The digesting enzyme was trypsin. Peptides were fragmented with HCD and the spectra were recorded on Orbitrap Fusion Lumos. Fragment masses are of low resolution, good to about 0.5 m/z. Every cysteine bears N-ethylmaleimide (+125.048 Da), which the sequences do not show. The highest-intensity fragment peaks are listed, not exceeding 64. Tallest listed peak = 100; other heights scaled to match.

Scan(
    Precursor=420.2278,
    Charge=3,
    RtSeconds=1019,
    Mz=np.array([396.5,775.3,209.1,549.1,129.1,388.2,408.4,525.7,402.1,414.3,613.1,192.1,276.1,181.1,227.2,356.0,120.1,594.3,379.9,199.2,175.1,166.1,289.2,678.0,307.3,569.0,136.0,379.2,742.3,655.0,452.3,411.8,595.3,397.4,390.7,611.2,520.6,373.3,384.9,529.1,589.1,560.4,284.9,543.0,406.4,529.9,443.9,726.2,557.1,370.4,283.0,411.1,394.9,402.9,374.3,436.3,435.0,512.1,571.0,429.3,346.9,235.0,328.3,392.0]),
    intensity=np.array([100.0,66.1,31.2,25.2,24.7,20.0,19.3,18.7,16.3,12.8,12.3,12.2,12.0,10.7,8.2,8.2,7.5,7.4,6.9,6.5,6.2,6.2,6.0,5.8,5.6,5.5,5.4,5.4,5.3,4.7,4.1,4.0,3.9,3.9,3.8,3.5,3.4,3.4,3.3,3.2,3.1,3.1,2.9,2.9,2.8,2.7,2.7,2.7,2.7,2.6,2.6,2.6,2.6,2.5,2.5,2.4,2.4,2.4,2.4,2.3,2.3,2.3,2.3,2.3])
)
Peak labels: 120.1 = Imm-F | 175.1 = y1 | 181.1 = a2 | 209.1 = b2 | 356.0 = b3 | 388.2 = y6(2+) | 396.5 = y9(3+) | 402.1 = y3 | 402.9 = y3+i | 414.3 = prec-18(3+) | 525.7 = y8(2+) | 549.1 = y4 | 775.3 = y6
Call: AHFKPEFLNR
Match confidence: 0.99
Modifications: none | Precursor mass error: -0.2 ppm | Cleavages seen: 7 of 9 | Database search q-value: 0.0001